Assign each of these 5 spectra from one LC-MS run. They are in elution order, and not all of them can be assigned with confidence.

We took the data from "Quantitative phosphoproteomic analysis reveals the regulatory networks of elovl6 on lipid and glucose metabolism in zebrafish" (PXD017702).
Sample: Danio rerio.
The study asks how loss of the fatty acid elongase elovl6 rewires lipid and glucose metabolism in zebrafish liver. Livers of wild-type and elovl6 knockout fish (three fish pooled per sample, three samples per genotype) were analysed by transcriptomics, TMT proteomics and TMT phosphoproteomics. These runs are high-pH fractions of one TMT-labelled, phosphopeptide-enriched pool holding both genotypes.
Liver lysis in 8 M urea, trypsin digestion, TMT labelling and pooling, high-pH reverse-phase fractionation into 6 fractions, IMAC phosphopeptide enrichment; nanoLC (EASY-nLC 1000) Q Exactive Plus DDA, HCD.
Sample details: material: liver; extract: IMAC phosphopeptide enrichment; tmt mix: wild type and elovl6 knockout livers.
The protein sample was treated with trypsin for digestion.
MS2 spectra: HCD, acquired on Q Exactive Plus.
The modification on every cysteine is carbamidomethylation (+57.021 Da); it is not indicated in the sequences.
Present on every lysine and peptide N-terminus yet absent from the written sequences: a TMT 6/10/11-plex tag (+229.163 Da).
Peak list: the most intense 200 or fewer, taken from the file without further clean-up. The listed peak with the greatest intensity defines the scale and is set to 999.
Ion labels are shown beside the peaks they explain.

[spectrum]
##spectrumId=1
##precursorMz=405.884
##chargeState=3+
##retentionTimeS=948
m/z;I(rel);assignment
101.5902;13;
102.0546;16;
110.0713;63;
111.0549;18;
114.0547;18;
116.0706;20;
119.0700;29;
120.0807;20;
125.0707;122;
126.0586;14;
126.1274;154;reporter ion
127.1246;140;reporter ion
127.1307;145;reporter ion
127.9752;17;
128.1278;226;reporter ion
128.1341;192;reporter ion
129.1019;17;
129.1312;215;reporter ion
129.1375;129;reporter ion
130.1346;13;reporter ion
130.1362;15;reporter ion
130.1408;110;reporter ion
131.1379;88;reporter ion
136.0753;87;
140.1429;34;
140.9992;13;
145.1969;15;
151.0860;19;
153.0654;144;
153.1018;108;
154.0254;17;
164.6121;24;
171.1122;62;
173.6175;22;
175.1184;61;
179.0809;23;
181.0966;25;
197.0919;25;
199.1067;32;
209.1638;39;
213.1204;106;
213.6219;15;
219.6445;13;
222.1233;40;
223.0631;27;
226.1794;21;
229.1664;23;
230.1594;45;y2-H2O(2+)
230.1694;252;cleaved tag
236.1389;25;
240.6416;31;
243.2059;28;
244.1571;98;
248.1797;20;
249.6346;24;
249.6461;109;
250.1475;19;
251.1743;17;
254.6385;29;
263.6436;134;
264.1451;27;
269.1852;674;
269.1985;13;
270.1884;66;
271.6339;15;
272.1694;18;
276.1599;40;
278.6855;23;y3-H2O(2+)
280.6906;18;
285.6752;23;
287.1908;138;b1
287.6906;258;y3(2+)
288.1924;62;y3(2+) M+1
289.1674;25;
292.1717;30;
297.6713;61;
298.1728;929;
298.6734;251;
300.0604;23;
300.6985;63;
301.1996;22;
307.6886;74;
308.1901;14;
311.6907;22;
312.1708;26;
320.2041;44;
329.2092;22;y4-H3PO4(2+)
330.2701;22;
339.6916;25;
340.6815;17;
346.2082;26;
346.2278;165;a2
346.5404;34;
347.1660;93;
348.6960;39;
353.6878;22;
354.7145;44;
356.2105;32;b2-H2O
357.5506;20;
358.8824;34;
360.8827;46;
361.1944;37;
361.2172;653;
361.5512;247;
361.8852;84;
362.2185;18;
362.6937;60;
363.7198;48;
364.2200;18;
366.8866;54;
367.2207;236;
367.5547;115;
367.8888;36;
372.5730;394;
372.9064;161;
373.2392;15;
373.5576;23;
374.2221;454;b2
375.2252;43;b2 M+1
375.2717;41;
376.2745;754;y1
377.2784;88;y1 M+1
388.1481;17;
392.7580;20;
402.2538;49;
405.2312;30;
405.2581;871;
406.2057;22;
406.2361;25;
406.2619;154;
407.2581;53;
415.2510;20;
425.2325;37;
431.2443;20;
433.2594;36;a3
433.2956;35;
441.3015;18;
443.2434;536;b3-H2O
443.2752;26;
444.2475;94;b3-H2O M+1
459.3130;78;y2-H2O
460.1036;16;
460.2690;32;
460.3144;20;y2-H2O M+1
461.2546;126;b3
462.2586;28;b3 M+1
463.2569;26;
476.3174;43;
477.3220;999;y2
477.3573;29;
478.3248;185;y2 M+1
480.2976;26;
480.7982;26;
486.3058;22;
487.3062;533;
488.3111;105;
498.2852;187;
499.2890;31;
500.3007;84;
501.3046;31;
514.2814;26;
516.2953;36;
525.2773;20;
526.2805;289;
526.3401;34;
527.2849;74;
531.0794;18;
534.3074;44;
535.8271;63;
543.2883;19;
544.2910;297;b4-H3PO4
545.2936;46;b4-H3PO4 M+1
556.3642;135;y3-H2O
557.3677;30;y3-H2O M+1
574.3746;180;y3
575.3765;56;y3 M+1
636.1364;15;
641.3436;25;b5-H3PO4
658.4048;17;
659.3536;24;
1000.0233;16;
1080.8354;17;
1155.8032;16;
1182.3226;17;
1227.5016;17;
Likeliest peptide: GSST(ph)PTK (prob. 95%)
Mods: phosphorylation on T4 | Backbone bonds with an ion: 6 of 6 | Protein match: C-Jun-amino-terminal kinase-interacting protein 4 isoform X1 (spag9b, A0AC58GWH5) | Observed mass: 1214.630 Da | Order taken from the database: none

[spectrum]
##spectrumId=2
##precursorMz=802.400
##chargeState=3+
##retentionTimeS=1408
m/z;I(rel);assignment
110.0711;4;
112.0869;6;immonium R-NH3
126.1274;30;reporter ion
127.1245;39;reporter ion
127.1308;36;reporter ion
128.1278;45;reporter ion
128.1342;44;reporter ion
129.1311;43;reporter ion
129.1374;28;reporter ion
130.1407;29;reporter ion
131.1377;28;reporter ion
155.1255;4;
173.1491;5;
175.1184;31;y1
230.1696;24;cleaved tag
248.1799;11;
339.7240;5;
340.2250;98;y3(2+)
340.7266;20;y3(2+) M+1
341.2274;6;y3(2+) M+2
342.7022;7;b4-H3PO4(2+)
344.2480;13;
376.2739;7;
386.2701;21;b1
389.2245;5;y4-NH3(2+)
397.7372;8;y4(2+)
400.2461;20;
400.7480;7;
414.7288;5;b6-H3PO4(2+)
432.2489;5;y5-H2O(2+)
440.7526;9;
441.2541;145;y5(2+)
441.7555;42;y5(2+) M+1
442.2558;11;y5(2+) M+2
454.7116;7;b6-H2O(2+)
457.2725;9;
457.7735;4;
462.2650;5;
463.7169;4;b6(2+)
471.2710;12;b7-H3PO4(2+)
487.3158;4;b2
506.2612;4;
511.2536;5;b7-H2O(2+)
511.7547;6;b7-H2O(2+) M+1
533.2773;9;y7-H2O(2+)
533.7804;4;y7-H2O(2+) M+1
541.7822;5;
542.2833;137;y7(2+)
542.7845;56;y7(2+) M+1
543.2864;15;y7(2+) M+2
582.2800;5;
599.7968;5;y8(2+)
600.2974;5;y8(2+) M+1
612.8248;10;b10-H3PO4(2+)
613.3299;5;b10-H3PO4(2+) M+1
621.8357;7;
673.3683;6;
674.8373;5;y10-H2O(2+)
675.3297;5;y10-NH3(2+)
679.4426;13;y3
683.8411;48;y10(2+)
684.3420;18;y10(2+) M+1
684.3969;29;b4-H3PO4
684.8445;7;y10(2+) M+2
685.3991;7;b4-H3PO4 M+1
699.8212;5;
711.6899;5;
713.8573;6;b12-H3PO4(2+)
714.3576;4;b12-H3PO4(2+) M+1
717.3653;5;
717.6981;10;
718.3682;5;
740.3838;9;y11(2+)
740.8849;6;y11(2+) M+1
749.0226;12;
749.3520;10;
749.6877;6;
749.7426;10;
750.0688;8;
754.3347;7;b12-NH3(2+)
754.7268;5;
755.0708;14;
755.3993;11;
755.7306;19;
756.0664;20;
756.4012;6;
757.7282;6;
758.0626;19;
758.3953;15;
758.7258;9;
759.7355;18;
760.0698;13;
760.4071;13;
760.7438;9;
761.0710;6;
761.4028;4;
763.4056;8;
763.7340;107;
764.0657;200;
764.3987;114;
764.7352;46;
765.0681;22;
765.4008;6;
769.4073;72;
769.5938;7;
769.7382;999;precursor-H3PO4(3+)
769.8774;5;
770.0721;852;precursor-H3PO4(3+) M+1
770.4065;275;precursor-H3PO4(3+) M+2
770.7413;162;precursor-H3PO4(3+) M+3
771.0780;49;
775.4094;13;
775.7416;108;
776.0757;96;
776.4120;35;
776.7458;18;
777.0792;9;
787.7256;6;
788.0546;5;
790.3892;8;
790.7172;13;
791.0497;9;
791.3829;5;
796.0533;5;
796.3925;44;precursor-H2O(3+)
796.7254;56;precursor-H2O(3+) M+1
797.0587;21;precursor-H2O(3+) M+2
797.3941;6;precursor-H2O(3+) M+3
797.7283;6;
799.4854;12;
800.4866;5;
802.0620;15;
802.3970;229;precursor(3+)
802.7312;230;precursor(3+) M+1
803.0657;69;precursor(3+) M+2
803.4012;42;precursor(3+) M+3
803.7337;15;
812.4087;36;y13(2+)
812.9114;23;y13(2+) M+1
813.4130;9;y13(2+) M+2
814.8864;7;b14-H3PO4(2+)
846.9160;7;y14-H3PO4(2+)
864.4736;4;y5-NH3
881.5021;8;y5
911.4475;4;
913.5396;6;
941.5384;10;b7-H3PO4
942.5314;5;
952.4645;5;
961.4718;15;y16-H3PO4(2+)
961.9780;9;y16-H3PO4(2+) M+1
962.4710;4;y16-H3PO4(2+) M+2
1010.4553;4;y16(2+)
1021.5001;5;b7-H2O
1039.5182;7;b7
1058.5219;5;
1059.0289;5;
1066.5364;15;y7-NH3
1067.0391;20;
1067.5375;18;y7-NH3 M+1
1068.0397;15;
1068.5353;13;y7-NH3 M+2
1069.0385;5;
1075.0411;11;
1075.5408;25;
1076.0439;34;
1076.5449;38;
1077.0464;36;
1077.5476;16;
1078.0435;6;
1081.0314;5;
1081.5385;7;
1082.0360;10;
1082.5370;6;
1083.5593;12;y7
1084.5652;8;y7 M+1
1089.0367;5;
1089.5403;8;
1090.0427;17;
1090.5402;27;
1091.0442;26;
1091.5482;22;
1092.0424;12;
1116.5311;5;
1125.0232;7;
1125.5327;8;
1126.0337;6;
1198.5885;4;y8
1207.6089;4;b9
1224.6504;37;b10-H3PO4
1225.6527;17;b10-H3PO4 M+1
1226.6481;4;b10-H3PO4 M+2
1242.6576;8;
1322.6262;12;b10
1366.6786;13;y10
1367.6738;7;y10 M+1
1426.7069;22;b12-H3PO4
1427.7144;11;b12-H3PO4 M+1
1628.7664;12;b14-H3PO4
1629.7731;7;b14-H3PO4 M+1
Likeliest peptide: RTQS(ph)GSLPADSDSDFKR (prob. 55%); or RT(ph)QSGSLPADSDSDFKR (prob. 30%); or RTQSGS(ph)LPADSDSDFKR (prob. 5%)
Too few site-determining ions to place the modification firmly.
Protein match: Liprin-beta-2b isoform 1 (ppfibp2b, F1QB48) | Observed mass: 2404.178 Da

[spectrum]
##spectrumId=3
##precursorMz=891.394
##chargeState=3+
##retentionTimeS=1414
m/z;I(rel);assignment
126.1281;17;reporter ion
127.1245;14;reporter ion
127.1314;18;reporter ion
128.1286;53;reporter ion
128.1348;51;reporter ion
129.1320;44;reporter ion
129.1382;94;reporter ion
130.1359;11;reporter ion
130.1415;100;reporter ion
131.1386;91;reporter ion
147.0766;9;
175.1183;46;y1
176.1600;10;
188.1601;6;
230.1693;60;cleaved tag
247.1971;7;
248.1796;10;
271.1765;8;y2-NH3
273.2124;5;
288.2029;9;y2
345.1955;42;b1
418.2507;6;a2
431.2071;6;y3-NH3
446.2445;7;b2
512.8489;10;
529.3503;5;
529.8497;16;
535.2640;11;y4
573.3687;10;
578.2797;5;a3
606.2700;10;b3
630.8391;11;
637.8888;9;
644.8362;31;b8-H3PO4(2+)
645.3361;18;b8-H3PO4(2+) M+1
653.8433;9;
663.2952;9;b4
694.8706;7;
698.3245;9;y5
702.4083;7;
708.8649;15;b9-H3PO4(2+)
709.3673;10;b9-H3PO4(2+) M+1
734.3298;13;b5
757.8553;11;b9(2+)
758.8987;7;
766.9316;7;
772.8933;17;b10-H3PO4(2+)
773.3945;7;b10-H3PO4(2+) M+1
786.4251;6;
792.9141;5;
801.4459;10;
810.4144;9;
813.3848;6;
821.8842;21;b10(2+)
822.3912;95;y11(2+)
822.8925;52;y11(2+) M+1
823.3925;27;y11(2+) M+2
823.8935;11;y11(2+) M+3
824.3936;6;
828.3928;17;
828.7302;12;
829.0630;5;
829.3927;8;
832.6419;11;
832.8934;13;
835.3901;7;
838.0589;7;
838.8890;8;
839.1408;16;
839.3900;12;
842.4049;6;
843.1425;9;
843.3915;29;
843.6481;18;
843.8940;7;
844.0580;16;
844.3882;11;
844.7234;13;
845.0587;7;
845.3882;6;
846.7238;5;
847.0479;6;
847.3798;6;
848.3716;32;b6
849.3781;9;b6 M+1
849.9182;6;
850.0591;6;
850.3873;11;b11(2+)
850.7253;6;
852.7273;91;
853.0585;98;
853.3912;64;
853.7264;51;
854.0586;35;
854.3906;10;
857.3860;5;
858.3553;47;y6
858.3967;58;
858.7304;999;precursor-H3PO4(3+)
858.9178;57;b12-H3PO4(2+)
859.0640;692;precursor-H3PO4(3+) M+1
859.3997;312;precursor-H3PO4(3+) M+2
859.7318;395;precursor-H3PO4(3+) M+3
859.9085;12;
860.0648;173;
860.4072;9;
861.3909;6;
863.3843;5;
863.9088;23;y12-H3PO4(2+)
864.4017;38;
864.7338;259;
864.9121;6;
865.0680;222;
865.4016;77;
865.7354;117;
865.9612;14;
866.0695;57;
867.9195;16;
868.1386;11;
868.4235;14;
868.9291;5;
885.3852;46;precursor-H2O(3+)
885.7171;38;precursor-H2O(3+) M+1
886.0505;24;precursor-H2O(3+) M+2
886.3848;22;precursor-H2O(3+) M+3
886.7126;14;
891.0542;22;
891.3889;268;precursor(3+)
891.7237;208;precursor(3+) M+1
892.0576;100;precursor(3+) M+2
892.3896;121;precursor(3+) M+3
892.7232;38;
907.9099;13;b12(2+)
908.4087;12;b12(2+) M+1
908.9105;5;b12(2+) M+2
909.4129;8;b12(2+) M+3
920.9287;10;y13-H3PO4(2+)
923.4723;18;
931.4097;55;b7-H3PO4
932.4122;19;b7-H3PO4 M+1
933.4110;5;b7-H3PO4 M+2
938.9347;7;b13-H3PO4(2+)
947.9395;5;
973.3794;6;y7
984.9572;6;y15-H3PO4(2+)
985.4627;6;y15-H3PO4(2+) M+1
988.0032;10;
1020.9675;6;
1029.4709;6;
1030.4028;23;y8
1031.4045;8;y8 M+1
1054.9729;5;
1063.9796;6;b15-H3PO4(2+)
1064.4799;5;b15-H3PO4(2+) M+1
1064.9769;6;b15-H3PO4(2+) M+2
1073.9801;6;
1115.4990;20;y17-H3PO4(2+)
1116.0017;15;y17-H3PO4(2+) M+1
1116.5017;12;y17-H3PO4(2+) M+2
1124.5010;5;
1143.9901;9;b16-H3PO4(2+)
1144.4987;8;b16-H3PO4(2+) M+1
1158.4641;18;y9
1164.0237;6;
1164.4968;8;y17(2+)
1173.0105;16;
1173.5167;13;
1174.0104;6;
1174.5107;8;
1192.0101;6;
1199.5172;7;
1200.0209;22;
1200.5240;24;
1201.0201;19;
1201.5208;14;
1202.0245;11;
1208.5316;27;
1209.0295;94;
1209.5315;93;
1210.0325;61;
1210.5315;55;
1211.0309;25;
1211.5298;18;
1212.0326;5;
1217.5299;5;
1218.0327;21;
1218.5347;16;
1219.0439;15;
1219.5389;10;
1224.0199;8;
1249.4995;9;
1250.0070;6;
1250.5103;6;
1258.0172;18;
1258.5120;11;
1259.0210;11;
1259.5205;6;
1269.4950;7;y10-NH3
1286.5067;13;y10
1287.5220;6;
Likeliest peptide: DTCGANT(ph)KQQGDCYSCLR (prob. 99%)
Mods: phosphorylation on T7 | Backbone bonds with an ion: 16 of 17 | Protein match: Barrier-to-autointegration factor (banf1, Q6P026) | Observed mass: 2671.160 Da | Order taken from the database: S15-C16

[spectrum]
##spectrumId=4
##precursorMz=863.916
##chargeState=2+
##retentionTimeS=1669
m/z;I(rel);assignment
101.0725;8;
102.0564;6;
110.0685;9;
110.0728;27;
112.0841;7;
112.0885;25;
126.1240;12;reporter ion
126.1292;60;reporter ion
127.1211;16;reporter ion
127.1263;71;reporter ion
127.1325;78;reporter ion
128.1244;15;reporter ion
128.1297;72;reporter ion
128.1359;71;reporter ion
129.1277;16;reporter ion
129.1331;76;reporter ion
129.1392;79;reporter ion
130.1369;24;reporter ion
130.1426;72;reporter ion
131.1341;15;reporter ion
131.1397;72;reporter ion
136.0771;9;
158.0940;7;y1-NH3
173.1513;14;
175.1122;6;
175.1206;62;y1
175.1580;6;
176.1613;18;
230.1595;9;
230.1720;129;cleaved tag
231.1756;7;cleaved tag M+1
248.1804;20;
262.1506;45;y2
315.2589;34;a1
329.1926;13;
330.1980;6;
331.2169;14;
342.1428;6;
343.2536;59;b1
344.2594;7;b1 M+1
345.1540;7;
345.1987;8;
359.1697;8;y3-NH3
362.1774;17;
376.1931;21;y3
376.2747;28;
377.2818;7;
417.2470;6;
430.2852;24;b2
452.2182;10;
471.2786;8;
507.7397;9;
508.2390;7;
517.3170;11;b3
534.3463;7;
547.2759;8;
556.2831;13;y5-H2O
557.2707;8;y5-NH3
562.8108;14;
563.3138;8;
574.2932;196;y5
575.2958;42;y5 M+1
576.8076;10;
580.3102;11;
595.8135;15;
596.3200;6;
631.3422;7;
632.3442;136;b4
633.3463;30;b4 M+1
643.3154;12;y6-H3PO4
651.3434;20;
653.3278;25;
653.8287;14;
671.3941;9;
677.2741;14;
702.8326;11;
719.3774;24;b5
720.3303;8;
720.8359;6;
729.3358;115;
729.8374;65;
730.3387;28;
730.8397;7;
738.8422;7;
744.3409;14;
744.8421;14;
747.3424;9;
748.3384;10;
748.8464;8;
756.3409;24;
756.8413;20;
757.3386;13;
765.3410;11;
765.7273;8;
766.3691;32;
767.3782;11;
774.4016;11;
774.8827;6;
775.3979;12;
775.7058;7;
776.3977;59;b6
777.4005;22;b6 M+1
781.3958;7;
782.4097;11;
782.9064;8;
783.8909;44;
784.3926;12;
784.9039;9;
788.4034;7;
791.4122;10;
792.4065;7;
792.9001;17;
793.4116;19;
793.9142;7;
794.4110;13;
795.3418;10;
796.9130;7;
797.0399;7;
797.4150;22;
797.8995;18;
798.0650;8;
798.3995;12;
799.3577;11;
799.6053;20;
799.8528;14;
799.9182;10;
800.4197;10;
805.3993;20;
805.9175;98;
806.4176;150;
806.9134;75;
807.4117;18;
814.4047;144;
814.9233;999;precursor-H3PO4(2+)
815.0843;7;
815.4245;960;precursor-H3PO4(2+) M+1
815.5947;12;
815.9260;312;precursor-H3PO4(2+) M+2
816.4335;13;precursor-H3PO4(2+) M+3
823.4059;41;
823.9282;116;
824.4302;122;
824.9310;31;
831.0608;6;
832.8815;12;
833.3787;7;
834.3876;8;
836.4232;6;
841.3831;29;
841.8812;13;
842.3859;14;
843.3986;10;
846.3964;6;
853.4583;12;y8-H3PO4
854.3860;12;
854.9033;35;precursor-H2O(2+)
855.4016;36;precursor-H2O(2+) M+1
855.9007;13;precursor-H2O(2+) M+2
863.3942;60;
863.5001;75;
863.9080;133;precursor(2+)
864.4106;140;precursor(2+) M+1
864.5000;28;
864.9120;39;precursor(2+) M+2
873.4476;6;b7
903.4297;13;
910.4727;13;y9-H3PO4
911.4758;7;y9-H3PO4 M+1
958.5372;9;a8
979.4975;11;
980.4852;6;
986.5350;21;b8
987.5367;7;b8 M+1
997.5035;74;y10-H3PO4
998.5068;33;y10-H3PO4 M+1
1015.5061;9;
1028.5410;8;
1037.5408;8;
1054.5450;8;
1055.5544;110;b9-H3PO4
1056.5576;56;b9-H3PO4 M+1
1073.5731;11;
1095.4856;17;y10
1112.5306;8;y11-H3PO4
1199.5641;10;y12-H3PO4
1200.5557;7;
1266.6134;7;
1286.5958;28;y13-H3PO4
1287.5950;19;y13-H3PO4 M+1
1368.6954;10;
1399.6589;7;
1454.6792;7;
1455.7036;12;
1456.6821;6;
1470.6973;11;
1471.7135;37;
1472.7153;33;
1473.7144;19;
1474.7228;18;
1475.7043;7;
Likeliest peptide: LSSDSGPLS(ph)PTNSR (prob. 98%)
Mods: phosphorylation on S9 | Backbone bonds with an ion: 12 of 13 | Protein match: PHD finger protein 3 isoform X1 (phf3, A0AC58H2V9) | Observed mass: 1725.817 Da | Order taken from the database: P10-T11

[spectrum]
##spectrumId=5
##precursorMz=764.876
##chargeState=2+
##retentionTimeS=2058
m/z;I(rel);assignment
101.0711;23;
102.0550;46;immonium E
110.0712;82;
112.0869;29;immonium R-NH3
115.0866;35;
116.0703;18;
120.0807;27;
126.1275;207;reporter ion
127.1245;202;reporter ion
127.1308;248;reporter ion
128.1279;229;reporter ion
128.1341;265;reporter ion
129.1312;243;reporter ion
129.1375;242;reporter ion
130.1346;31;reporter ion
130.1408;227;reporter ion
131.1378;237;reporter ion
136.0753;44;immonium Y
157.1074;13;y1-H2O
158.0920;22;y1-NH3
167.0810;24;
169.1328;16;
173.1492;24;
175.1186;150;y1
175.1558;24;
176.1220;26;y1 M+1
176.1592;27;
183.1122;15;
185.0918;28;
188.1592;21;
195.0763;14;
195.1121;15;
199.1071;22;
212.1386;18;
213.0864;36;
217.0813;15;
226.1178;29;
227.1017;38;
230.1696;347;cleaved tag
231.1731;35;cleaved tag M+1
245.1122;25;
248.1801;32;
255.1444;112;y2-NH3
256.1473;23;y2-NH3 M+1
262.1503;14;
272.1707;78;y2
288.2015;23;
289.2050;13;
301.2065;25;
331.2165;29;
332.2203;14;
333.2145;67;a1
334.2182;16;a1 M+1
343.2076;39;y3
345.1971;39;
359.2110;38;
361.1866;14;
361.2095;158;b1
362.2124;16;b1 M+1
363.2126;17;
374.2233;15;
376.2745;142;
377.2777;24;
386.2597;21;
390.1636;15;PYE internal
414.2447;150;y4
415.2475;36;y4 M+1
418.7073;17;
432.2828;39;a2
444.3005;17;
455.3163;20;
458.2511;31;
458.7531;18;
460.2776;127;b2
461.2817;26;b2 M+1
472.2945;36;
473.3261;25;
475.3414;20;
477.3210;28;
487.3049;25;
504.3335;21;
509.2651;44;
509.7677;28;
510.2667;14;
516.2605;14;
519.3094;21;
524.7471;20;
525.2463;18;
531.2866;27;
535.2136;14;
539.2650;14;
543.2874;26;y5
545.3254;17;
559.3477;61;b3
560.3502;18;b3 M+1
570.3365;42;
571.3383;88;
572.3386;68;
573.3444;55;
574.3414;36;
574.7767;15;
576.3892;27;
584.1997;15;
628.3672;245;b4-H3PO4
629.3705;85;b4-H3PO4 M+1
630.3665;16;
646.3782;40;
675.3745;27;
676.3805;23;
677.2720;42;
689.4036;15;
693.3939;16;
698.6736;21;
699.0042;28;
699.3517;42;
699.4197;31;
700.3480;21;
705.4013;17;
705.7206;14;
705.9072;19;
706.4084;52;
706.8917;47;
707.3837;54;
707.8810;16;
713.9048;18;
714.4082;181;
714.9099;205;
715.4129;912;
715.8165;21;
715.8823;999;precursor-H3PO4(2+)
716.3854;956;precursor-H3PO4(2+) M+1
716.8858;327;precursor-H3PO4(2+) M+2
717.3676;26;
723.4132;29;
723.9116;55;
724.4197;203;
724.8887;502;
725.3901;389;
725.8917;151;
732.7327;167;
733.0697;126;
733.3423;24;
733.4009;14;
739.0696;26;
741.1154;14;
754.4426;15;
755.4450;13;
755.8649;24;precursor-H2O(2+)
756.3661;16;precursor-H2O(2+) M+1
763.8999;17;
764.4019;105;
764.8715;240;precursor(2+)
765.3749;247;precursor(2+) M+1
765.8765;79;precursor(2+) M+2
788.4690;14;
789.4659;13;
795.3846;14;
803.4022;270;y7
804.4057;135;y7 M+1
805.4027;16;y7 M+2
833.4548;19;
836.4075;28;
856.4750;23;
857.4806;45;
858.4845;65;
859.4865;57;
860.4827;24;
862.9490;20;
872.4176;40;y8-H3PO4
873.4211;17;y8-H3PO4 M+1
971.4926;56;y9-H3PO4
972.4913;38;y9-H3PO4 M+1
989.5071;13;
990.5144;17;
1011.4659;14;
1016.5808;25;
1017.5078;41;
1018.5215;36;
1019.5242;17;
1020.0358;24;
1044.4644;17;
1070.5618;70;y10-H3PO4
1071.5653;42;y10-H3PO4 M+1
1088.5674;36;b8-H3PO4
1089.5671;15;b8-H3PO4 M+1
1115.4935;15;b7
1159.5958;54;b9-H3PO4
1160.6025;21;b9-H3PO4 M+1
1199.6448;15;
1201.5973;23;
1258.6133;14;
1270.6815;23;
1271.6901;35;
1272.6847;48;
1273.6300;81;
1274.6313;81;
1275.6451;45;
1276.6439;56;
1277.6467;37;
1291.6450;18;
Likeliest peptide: MVVS(ph)PYEAAPR (prob. 99%)
Mods: phosphorylation on S4 | Backbone bonds with an ion: 9 of 10 | Protein match: Lethal(3)malignant brain tumor-like protein 4 isoform X1 (LOC101884098, A0AC58IT04) | Observed mass: 1527.737 Da | Order taken from the database: P5-Y6